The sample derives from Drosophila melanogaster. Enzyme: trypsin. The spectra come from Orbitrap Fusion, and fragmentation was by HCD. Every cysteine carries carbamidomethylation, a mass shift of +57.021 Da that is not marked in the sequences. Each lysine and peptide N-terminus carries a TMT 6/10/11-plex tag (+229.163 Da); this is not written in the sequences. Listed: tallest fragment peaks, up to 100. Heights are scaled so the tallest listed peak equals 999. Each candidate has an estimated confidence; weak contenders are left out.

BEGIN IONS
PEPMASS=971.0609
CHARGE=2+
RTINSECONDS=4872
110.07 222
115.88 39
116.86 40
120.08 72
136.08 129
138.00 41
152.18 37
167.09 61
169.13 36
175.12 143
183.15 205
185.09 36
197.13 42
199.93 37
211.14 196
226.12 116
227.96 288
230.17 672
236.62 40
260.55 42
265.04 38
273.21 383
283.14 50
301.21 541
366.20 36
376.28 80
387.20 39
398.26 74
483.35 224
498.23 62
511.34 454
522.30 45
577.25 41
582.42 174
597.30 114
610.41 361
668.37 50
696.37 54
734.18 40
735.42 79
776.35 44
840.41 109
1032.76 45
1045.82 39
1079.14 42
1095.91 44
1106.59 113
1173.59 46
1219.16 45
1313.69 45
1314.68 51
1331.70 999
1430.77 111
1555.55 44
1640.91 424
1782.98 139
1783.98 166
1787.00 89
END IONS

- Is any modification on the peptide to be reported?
  No, none to report.

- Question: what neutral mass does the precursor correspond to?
  1940.107 Da, obtained as 2 × (m/z − 1.00728).

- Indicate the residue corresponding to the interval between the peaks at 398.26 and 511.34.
  Measured gap 113.08 versus residue mass 113.08: a match to leucine or isoleucine (L/I).

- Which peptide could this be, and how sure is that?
  APLVPQGSQVVNSLFR (very high)

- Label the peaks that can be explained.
  120.08 [immonium F]; 169.13 [internal VP-CO]; 175.12 [y1]; 183.15 [internal PL-CO]; 197.13 [internal VP]; 211.14 [internal PL]; 226.12 [internal PQ]; 230.17 [intact tag]; 273.21 [a1]; 283.14 [internal PQG]; 301.21 [b1]; 398.26 [b2]; 483.35 [a3]; 498.23 [internal PQGSQ]; 511.34 [b3]; 522.30 [y4]; 582.42 [a4]; 597.30 [internal PQGSQV]; 610.41 [b4]; 735.42 [y6]; 1106.59 [y10]; 1313.69 [y12-H2O]; 1314.68 [y12-NH3]; 1331.70 [y12]; 1430.77 [y13]; 1640.91 [y15]